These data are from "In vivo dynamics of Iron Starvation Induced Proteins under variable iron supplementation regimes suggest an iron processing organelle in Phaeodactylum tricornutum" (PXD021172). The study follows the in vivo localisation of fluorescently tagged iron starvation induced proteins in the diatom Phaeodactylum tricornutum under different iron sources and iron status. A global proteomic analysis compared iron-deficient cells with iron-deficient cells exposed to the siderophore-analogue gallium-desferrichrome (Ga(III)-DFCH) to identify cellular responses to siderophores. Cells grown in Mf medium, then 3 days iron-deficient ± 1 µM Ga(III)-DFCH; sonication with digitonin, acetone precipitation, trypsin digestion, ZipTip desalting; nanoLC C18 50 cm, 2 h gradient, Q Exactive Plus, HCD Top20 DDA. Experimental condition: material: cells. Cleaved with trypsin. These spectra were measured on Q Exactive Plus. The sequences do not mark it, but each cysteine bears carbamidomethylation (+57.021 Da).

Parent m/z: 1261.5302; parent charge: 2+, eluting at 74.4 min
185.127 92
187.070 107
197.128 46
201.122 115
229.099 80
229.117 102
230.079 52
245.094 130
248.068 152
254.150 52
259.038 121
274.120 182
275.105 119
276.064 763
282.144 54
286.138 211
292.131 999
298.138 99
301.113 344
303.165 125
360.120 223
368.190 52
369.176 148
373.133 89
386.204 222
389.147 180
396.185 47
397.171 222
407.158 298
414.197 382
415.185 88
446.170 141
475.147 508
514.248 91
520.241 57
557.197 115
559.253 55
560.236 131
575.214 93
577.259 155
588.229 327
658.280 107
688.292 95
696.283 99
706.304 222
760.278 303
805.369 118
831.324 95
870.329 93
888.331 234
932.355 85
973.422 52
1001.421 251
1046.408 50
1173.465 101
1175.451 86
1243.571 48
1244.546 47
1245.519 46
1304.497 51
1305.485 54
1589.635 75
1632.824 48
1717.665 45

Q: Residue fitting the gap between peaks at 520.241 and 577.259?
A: A gap of 57.018 fits glycine (G), residue mass 57.021.

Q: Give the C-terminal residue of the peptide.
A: L/I (leucine or isoleucine).

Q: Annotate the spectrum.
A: y2 = 292.131, y3 = 407.158, y4 = 520.241, y5 = 577.259, y6 = 706.304, y7 = 805.369, b4 = 301.113, b5 = 414.197, b7 = 658.280, b9 = 888.331, b10 = 1001.421, b12 = 1173.465, b17 = 1717.665, y2-H2O = 274.120, y3-H2O = 389.147, y5-H2O = 559.253, y6-H2O = 688.292, b5-H2O = 396.185, b9-H2O = 870.329, a5 = 386.204, a10 = 973.422, int GDL = 286.138, int PM(ox)D = 360.120, int NEE = 373.133, int GLDC = 446.170, int PM(ox)DD = 475.147, int PM(ox)DDI = 588.229

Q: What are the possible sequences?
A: AGGDLPM(ox)DDIGDATNEEVEGLDCL - 90%; or AGGDLP(ox)MDDIGDATNEEVEGLDCL - 5%
Localization is not certain.

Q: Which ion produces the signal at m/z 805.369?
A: Ion: y7. m/z: 805.369. Corresponds to the last 7 residues (VEGLDCL), charge 1+.